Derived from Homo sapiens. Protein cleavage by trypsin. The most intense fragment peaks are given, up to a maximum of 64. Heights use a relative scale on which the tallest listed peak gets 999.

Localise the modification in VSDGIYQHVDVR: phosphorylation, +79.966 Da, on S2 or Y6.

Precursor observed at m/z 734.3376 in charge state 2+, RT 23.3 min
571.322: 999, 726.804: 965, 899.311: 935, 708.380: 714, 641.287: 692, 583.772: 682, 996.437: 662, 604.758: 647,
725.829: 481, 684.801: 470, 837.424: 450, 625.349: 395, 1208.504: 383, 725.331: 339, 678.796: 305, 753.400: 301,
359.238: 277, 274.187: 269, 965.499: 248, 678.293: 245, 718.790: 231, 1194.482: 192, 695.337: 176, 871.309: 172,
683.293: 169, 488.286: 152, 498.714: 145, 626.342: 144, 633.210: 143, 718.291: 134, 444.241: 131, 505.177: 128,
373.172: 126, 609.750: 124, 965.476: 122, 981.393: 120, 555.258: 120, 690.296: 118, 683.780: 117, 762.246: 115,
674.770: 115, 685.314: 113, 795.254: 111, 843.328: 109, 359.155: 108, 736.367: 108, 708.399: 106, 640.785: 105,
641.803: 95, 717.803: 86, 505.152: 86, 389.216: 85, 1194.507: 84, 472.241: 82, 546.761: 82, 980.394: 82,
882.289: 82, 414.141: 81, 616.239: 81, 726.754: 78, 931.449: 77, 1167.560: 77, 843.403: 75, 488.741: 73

Placement on Y6 fits y9^2+ at 583.772, y10^2+ at 641.287 and y7 at 996.437; placement on S2 does not. The modified site is Y6, giving VSDGIY[Phospho]QHVDVR.

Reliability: firm, 99%
Ions assigned: 274.187: y2 | 359.155: b4 | 373.172: int SDGI | 389.216: y3 | 414.141: int GIY[Phospho] | 472.241: b5 | 488.286: y4 | 498.714: y7^2+ | 555.258: y8^2+ | 583.772: y9^2+ | 625.349: y5 | 641.287: y10^2+ | 684.801: y11^2+ | 725.331: prec-H2O^2+ | 725.829: prec-NH3^2+ | 736.367: y6-NH3 | 753.400: y6 | 843.328: b7 | 980.394: b8 | 996.437: y7 | 1194.482: b10